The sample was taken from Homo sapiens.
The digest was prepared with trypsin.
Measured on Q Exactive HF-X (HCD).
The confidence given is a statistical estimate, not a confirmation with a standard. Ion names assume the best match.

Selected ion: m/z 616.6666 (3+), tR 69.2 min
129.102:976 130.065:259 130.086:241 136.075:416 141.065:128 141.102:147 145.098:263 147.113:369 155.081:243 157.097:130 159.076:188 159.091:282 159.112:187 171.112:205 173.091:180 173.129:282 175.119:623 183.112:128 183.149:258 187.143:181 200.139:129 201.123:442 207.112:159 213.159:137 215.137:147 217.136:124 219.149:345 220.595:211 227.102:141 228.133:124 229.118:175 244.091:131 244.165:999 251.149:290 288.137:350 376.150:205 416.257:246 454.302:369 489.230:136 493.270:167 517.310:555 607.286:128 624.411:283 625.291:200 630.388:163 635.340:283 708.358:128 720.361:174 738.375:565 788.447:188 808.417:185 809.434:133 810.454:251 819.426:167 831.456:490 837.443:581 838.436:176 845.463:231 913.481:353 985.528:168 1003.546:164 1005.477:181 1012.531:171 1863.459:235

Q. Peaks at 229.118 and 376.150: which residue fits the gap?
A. Peak-to-peak difference 147.032; matches methionine (M) with oxidation, residue mass 147.035.

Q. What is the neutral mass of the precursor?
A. Neutral mass: 1846.978 Da; formula: (m/z − 1.00728) × 3.

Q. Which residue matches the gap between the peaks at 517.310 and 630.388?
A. The gap amounts to 113.078; the matching residue is leucine or isoleucine (L/I) at residue mass 113.084.

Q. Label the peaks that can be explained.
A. 175.119 = y1 +R, 416.257 = y4 +GIA, 517.310 = y5 +T, 630.388 = y6 +I, 788.447 = y8 +GT, 845.463 = y9 +G, 1003.546 = y11 +GT, 810.454 = y17++, 229.118 = b2 +LD, 376.150 = b3 +M[Oxidation], 489.230 = b4 +L, 985.528 = y11-H2O, 493.270 = y11-H2O++, 201.123 = a2

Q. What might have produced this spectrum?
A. LDM[Oxidation]LVASVGTGGTITGIAR, probability 0.99

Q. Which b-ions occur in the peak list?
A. b2, b3 and b4.

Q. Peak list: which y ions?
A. y1, y4, y5, y6, y8, y9, y11 and y17.

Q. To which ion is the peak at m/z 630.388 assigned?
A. The peak at m/z 630.388 is assigned to y6, which represents the last 6 residues (ITGIAR), charge 1+.